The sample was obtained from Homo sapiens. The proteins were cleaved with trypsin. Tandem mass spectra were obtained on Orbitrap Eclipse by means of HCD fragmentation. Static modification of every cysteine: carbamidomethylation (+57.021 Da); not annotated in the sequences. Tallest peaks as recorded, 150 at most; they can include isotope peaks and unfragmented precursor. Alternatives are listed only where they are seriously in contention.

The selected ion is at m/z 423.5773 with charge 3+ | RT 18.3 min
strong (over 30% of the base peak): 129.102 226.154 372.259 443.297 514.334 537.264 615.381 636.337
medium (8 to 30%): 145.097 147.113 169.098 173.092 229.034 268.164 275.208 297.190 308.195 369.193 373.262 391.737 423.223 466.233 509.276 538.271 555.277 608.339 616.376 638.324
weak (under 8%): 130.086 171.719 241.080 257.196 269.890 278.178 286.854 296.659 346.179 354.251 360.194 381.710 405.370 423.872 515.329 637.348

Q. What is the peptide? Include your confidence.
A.
1) EEKPAVTAAPKK, probability 0.99

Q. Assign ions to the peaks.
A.
147.113,y1 +K
275.208,y2 +K
372.259,y3 +P
443.297,y4 +A
514.334,y5 +A
615.381,y6 +T
308.195,y6 2+
555.277,b5
129.102,y1-H2O
130.086,y1-NH3
257.196,y2-H2O
354.251,y3-H2O
241.080,b2-H2O
466.233,b4-H2O
537.264,b5-H2O
636.337,b6-H2O
369.193,b7-H2O 2+
145.097,int. TA-CO
169.098,int. PA
173.092,int. TA
226.154,int. KP
268.164,int. PAV
297.190,int. KPA
373.262,y3 iso1
538.271,b5-H2O iso1

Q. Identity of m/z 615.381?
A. The ion y6 gives the peak at m/z 615.381; it corresponds to the last 6 residues (TAAPKK), charge 1+.